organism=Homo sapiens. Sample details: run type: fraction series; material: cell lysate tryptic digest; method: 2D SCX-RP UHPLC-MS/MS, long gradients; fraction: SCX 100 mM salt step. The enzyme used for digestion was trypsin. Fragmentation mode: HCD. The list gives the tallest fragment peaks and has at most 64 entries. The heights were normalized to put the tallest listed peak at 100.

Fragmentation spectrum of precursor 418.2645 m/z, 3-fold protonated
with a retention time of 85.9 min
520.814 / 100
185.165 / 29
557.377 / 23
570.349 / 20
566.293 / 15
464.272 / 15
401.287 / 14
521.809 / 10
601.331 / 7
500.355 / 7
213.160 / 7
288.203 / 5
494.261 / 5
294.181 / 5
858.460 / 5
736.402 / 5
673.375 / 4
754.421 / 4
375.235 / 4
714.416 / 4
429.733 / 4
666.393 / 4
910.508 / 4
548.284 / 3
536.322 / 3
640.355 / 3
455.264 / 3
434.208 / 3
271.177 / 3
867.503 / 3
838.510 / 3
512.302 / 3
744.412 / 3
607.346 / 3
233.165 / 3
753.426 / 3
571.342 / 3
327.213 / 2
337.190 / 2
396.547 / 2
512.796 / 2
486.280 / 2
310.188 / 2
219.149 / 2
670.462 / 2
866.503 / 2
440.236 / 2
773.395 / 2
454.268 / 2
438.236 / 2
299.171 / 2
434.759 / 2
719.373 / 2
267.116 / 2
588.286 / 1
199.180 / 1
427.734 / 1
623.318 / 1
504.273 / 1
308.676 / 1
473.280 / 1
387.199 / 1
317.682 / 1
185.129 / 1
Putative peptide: LVLGRLPESLR (prob. 0.99)
Modified residues: none; Monoisotopic mass: 1251.7663 Da; Bonds covered: 8 of 10; Source protein: Tuberin (TSC2, P49815); Protein positions: 708-718; Organism: Homo sapiens; Observed mass: 1251.772 Da; Residues the ladder does not order: G4-R5, L10-R11
Assignments: 520.814 y9^2 | 185.165 a2 | 570.349 y10^2 | 464.272 y8^2 | 601.331 y5 | 213.160 b2 | 288.203 y2 | 375.235 y3 | 714.416 y6 | 910.508 y8-17 | 455.264 y8-18^2 | 271.177 y2-17 | 512.302 y9-17^2 | 327.213 LGR internal | 504.273 y4